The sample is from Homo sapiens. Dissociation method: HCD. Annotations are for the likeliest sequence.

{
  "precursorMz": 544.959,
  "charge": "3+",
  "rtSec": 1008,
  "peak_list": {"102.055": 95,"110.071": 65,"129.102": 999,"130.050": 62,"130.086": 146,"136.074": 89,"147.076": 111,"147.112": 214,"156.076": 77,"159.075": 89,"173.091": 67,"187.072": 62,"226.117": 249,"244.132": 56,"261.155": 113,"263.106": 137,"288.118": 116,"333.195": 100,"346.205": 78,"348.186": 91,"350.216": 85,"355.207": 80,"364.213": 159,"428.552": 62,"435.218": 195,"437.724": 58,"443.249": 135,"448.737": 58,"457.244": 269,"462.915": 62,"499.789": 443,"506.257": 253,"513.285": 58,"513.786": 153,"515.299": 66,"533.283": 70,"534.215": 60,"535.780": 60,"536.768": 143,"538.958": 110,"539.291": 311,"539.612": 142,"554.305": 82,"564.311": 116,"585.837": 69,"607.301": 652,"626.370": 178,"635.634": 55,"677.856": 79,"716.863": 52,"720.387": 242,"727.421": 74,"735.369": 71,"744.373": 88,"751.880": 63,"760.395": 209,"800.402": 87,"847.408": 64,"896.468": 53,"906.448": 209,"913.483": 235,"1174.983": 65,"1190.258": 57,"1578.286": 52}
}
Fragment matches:
147.112,y1 +K
261.155,y2 +N
348.186,y3 +S
435.218,y4 +S
506.257,y5 +A
607.301,y6 +T
720.387,y7 +I
906.448,y9 +GE
760.395,y14++
626.370,b5
727.421,b6 +T
364.213,b6++
913.483,b8 +GE
457.244,b8++
513.786,b9++ +I
564.311,b10++ +T
129.102,y1-H2O
130.086,y1-NH3
244.132,y2-NH3
751.880,y14-NH3++
355.207,b6-H2O++
448.737,b8-NH3++
677.856,b13-H2O++
735.369,b14-NH3++
538.958,parent-H2O+++
159.075,int(TG)
173.091,int(TA)
187.072,int(GE)
288.118,int(TGE)
513.285,int(NRNK)
102.055,immonium E
Possible identities:
- INRNKTGEITASSNK, probability 0.99
Elemental formula: C66H117N23O25; Share of listed intensity explained: 62%; Backbone bonds with an ion: 10 of 14; Measured neutral mass: 1631.855 Da; Stretches of unproven order: N2-K5, G7-E8